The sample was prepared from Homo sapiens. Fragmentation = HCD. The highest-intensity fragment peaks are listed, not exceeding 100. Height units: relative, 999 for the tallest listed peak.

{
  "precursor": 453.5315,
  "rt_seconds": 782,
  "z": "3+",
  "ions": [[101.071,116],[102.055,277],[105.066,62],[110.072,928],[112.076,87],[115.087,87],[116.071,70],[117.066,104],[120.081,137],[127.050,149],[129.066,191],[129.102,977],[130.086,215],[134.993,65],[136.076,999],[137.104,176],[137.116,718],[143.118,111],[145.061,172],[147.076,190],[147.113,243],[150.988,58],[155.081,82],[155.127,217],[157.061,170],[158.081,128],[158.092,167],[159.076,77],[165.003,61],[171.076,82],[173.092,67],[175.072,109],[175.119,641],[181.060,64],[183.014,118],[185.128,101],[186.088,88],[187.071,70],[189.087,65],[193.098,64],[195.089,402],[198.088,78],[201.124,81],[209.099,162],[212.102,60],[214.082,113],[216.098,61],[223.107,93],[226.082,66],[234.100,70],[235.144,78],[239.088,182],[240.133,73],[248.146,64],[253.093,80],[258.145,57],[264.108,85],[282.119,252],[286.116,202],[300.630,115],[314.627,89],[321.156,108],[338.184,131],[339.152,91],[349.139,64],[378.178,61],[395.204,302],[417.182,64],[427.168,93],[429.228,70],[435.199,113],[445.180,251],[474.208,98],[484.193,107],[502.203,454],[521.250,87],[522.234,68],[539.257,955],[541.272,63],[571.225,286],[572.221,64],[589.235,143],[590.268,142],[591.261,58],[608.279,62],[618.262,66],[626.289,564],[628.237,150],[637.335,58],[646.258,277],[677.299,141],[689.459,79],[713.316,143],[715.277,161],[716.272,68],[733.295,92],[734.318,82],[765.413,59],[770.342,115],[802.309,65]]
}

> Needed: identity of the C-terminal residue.
R, arginine.

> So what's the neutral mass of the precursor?
Take the m/z, subtract 1.00728, multiply what remains by 3, and you get 1357.573 Da.

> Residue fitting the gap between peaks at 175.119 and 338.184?
The match is tyrosine (Y): gap 163.065, residue mass 163.063.

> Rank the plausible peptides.
HGSYGSGSSSGGYR
Posterior probability: 99%
Competing matches: none close

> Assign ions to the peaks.
- Imm-H, 110.072
- internal-GS-CO, 117.066
- internal-GS-H2O, 127.050
- Imm-Y, 136.076
- internal-GS, 145.061
- internal-SS-CO, 147.076
- internal-SS-H2O, 157.061
- y1-NH3, 158.092
- internal-SS, 175.072
- y1, 175.119
- b2, 195.089
- b3-H2O, 264.108
- b3, 282.119
- b6-H2O 2+, 286.116
- b7-H2O 2+, 314.627
- y2-NH3, 321.156
- y2, 338.184
- y3-NH3, 378.178
- y3, 395.204
- b4-H2O, 427.168
- y4-NH3, 435.199
- b4, 445.180
- a5, 474.208
- b5-H2O, 484.193
- b5, 502.203
- y5-H2O, 521.250
- y5-NH3, 522.234
- y5, 539.257
- b6-H2O, 571.225
- b6, 589.235
- y6-H2O, 608.279
- a7, 618.262
- y6, 626.289
- b7, 646.258
- y7, 713.316
- b8-H2O, 715.277
- b8, 733.295
- y8, 770.342
- b9-H2O, 802.309

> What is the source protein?
Keratin, type II cytoskeletal 1 (KRT1, P04264), residues 575 to 588.